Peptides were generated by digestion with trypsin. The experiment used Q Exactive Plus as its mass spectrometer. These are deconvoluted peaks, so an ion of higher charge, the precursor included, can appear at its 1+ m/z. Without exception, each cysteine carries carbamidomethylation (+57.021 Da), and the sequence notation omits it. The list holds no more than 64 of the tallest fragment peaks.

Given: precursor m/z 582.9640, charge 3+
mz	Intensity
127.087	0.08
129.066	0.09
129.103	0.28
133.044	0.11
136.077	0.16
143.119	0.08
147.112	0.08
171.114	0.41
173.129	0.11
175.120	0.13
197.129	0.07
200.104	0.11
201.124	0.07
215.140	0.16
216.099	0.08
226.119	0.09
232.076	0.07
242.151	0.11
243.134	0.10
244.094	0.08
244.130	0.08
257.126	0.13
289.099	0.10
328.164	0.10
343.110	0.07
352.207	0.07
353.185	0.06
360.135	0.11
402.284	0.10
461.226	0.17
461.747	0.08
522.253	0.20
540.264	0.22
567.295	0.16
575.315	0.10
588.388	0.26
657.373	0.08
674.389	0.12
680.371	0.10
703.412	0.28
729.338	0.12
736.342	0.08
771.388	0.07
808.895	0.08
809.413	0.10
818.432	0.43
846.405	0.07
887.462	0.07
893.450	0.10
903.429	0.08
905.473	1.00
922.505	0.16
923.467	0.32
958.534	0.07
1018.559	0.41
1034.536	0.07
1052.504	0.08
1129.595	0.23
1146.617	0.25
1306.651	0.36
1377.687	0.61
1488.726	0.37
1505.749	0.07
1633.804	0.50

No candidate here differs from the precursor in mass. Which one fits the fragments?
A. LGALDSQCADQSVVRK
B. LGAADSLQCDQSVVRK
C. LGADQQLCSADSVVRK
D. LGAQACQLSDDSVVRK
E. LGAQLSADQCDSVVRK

Answer D: LGAQACQLSDDSVVRK.

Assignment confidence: confident, 99%
Matched peaks:
internal GA	129.066
y1-18	129.103
immonium C(cam)	133.044
a2	143.119
y1	147.112
b2	171.114
internal LS-28	173.129
internal AQ	200.104
internal LS	201.124
internal AC	232.076
b3	242.151
internal GAQ	257.126
internal CQ	289.099
internal GAQA	328.164
y6^2+	352.207
b4-17	353.185
internal QAC	360.135
y3	402.284
y5	588.388
y6	703.412
b7	729.338
y15-17^2+	808.895
y8-18	887.462
y8	905.473
y9	1018.559
y10-17	1129.595
y10	1146.617
y11	1306.651
y12	1377.687
y13-17	1488.726
y13	1505.749
y15	1633.804